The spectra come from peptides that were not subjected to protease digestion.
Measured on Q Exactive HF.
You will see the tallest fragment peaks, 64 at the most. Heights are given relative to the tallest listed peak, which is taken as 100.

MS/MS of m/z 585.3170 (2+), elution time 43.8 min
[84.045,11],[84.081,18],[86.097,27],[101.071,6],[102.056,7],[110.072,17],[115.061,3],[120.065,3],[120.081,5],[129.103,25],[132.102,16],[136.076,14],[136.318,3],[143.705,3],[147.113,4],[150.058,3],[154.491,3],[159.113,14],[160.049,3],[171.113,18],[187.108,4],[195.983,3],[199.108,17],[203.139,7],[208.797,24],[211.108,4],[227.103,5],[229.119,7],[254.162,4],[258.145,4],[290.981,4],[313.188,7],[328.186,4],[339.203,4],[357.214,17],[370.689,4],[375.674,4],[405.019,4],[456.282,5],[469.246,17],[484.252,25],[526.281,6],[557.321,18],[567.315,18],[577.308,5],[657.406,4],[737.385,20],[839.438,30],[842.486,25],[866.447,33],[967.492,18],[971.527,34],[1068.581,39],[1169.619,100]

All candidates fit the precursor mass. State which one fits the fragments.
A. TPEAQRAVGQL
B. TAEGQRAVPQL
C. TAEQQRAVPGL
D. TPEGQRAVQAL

It's D: TPEGQRAVQAL. Matched b and y ions: 5 for A, 4 for B, 3 for C and 11 for D.

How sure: 99%
Ions assigned: 84.045 -> immonium E-H2O | 86.097 -> immonium L/I | 101.071 -> immonium Q | 102.056 -> immonium E | 132.102 -> y1 | 171.113 -> a2 | 199.108 -> b2 | 203.139 -> y2 | 313.188 -> y3-H2O | 370.689 -> b7++ | 484.252 -> b9++ | 526.281 -> y10-NH3++ | 657.406 -> y6 | 839.438 -> b8 | 842.486 -> y8 | 967.492 -> b9 | 971.527 -> y9 | 1068.581 -> y10